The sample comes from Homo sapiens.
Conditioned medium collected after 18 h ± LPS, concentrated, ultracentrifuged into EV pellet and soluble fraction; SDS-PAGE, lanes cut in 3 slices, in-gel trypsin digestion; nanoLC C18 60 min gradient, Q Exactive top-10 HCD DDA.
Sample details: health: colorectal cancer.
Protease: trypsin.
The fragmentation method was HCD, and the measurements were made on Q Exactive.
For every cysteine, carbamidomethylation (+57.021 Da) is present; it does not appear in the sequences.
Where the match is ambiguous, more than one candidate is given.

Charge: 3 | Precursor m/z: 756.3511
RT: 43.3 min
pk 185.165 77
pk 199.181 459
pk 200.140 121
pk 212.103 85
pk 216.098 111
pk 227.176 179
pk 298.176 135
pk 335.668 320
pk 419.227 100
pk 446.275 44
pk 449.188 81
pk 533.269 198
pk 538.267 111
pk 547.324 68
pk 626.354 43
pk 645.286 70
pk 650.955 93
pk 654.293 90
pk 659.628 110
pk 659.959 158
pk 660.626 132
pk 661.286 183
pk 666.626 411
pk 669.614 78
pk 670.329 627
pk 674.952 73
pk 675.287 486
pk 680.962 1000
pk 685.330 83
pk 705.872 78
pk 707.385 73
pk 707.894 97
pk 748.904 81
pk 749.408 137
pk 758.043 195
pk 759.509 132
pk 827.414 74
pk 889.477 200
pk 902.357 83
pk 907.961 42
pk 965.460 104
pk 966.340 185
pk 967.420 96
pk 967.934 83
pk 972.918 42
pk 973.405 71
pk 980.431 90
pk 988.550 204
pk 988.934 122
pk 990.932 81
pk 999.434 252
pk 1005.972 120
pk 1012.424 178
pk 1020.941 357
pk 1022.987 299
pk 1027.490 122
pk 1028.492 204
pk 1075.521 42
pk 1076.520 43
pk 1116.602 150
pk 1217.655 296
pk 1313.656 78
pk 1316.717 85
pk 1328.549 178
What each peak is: 419.227 [y5], 533.269 [y6 +N], 670.329 [y7 +H], 335.668 [y7++], 827.414 [y8 +R[+0.9840]], 538.267 [y10++ +FT], 1020.941 [y19++], 680.962 [y19+++], 227.176 [b2 +II], 988.934 [y19-CH4SO++], 1012.424 [y19-NH3++], 199.181 [a2], 216.098 [internal-GTG], 449.188 [internal-PGFM[+15.9949]]
Ranking: {"IIPGFM[+15.9949]CQGGDFTR[+0.9840]HNGTGGK": "30%", "IIP[+15.9949]GFMCQGGDFTR[+0.9840]HNGTGGK": "10%"}
Too few site-determining ions to place the modification firmly.
Precursor neutral mass: 2266.031 Da